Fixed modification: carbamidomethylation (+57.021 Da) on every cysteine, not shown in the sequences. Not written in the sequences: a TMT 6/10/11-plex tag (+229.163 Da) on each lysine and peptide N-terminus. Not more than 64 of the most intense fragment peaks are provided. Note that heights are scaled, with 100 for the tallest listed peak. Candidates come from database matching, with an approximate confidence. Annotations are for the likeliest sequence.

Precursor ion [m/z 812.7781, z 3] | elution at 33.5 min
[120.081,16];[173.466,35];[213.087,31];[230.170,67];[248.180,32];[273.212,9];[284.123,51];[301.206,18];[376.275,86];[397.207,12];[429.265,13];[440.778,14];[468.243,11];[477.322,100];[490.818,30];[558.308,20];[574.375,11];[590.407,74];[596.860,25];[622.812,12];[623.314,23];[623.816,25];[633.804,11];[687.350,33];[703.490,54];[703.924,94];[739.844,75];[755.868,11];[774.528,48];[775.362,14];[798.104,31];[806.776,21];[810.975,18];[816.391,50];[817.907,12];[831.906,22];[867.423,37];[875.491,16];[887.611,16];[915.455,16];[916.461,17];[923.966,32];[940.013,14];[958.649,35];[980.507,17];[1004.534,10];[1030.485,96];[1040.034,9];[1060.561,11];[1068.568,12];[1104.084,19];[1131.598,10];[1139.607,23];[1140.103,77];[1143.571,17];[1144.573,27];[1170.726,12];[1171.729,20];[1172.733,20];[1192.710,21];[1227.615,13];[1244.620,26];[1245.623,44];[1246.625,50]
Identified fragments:
mz,ion
230.17,intact tag
273.21,a1+
301.21,b1+
376.28,y1+
429.27,b2+
477.32,y2+
558.31,b3+
590.41,y3+
596.86,y9++
687.35,b4+
703.49,y4+
703.92,y11++
774.53,y5+
806.78,prec-H2O+++
810.98,y13++
816.39,b5+
875.49,y14++
887.61,y6+
915.46,b6+
916.46,b6+ isotope
940.01,y15++
958.65,y7+
1004.53,y16++
1030.49,b7+
1068.57,y17++
1143.57,b8+
1192.71,y9+
1244.62,b9+
Best match: AQEEEVDLTPDALALLTK, carrying a sodium ion in place of a proton (+21.982 Da) at an undetermined site, high, 90%
Organism: Chaetomium thermophilum

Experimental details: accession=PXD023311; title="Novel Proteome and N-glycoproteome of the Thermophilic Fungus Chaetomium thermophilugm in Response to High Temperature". The sample comes from Thermochaetoides thermophila. Sample details: strain: CGMCC 3.17990; material: mycelium; medium: CCM medium; time: 3 days growth; temperature: 30, 50 and 55 °C mixed in one TMT set; fraction: 9. Digestion protease: trypsin. Fragmentation by HCD; spectra measured on Q Exactive Plus.